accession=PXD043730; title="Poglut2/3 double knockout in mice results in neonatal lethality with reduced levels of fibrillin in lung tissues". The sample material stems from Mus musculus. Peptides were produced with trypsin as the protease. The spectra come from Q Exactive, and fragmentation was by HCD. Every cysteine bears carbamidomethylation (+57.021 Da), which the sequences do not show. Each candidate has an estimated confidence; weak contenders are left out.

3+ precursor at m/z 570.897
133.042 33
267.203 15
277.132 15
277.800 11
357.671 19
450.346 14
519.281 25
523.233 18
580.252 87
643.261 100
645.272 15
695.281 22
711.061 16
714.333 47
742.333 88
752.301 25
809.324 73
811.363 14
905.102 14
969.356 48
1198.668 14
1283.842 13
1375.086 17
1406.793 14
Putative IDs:
  RPDGCGVCGGDGSTCR 0.90
PTMs: only the fixed ones
Elemental formula: C62H103N25O26S3
Theoretical neutral mass: 1709.6668 Da
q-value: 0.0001
Measured neutral mass: 1709.669 Da
Explained peaks:
523.233 y4
580.252 y5
695.281 y6
752.301 y7
809.324 y8
969.356 y9
643.261 b6
742.333 b7
714.333 a7
133.042 C(cam) immonium